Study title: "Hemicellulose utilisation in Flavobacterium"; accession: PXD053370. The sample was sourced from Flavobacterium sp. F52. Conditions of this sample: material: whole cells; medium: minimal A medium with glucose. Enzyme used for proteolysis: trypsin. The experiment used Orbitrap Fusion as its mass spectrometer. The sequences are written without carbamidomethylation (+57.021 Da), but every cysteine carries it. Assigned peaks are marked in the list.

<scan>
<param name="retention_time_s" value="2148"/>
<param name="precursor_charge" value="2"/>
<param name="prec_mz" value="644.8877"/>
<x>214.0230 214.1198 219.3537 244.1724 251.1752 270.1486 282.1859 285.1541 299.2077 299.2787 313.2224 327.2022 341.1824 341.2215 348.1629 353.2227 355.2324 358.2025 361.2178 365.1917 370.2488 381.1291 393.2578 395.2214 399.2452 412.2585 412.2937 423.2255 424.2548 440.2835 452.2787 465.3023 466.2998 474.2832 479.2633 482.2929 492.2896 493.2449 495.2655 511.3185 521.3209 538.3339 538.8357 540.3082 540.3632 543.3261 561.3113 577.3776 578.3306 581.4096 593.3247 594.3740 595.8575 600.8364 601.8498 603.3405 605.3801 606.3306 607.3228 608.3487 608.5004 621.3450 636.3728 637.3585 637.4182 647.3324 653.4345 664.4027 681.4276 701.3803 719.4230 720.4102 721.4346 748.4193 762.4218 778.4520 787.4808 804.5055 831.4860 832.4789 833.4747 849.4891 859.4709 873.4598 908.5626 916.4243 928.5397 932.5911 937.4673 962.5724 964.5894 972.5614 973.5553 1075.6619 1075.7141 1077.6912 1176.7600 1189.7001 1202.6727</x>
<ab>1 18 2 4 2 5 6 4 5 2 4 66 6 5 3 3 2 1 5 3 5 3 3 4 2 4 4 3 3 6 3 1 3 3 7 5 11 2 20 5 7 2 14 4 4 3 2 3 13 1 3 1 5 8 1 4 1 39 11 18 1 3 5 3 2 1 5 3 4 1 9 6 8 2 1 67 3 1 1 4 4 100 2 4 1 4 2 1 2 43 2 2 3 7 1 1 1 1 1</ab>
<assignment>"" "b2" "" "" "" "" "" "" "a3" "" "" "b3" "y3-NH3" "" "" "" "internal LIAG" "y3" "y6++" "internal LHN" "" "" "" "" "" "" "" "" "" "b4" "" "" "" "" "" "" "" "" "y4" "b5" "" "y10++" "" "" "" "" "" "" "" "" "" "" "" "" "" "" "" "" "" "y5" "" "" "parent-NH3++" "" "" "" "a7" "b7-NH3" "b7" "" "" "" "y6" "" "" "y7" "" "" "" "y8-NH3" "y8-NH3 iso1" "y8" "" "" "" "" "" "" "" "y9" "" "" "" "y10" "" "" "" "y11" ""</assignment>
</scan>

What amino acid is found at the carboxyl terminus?
Lysine, written K.

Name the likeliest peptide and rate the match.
{"VNLIAGILHNPK": 0.99}

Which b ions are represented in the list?
b2, b3, b4, b5 and b7.

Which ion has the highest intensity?
The signal at m/z 849.4891 corresponds to y8, namely the last 8 residues (AGILHNPK), charge 1+.